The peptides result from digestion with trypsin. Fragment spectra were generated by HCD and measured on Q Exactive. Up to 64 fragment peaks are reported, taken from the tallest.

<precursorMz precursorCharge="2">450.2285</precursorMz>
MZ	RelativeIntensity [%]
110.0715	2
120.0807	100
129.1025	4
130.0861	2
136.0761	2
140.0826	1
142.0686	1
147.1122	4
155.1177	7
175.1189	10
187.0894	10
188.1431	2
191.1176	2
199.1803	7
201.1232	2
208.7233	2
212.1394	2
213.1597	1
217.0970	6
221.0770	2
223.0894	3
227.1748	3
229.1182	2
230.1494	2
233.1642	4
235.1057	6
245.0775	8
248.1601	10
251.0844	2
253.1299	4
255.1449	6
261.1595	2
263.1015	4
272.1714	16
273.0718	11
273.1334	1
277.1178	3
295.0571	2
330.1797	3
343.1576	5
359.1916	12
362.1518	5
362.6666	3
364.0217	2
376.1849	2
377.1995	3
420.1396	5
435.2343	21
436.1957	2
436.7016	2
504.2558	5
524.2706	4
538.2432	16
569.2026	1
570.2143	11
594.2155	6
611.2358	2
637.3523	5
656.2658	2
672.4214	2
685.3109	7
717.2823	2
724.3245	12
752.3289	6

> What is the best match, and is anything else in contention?
* FDLFETK, 98%

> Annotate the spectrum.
{"imm F": 120.0807, "y1-H2O": 129.1025, "y1-NH3": 130.0861, "y1": 147.1122, "y2-H2O": 230.1494, "a2": 235.1057, "y2": 248.1601, "b2": 263.1015, "y3-H2O": 359.1916, "b3": 376.1849, "y3": 377.1995, "y4": 524.2706, "y5": 637.3523}

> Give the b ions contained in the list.
b2 and b3.

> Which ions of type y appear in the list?
y1, y2, y3, y4 and y5.

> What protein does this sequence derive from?
Histidine kinase/HSP90-like ATPase domain-containing protein (BJF96_g10073, A0AA44W839), residues 323 to 329 (not unique: other genes encoding it, 1).